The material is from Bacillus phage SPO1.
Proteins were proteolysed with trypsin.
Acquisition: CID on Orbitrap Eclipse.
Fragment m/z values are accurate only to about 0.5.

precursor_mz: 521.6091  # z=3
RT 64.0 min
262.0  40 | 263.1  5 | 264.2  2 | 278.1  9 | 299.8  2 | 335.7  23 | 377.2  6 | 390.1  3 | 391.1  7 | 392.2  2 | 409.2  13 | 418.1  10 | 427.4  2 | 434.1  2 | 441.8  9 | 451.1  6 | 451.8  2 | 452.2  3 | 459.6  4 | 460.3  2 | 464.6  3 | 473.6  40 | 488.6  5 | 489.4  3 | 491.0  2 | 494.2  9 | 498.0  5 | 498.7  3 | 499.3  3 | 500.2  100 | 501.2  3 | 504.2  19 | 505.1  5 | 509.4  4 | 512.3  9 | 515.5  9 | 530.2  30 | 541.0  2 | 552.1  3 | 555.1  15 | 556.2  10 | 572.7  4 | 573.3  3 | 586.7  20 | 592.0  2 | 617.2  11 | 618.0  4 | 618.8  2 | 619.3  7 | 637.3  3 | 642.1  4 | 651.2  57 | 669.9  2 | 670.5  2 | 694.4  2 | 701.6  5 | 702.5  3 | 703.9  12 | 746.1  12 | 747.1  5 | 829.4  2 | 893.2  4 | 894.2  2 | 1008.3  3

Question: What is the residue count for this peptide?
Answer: Its length is 10 residues.

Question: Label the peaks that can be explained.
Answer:
262.0,y2
278.1,b2 2+
335.7,b3 2+
390.1,a1
391.1,y3
392.2,y3 isotope
409.2,b4 2+
418.1,b1
473.6,b5 2+
504.2,y4
505.1,y4 isotope
515.5,precursor-H2O 3+
530.2,b6 2+
555.1,b2
573.3,y9 2+
586.7,b7 2+
617.2,y5
618.0,y5 isotope
651.2,b8 2+
746.1,y6
747.1,y6 isotope
893.2,y7
894.2,y7 isotope
1008.3,y8

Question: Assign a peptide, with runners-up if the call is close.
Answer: [TMTpro]-IHDM[Oxidation]ELLESR
Match probability: 0.99

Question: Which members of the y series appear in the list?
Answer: y2, y3, y4, y5, y6, y7, y8 and y9.